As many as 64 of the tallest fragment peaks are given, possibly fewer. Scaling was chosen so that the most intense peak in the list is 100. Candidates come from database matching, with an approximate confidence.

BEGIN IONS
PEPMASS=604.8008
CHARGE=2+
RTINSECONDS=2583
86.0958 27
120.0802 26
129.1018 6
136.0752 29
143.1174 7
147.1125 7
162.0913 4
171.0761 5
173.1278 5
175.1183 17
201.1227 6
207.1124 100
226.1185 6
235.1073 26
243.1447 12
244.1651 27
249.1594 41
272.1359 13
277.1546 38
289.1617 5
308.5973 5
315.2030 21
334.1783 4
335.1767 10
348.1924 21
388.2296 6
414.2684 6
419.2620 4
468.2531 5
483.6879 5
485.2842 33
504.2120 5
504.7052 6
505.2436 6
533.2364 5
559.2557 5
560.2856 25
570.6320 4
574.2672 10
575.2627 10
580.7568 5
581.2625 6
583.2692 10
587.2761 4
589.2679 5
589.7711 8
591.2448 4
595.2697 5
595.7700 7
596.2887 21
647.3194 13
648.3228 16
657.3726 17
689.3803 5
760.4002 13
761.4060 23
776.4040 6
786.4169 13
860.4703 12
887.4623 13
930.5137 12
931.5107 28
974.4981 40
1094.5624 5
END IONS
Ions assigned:
147.1125  y1 +K
244.1651  y2 +P
315.2030  y3 +A
414.2684  y4 +V
657.3726  y6 +GW
786.4169  y7 +E
887.4623  y8 +T
974.4981  y9 +S
235.1073  b2 +SF
129.1018  y1-H2O
591.2448  b6-H2O
207.1124  a2
596.2887  precursor-NH3 2+
120.0802  imm(F)
First choice: SFSTEGWVAPK
Assignment confidence: 0.99
Chemical formula: C56H81N13O17 | Order not shown by the fragments: S1-F2, G6-W7
Likely co-fragmented peptide: IYAVISPQMGK [z=2] - b2 277.1546, y3 335.1767, b3 348.1924, y5 560.2856, y6 647.3194, y7 760.4002, y9 930.5137

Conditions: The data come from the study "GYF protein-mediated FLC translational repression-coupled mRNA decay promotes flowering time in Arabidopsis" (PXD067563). Taxonomy: Arabidopsis thaliana. Recorded for this sample: material: seedlings; time: 1 week old; genotype: wild type; treatment: GFP-Trap pull-down; extract: GFP-Trap immunoprecipitate, on-bead digest. Proteolytic enzyme: trypsin. Acquisition: HCD on Orbitrap Eclipse.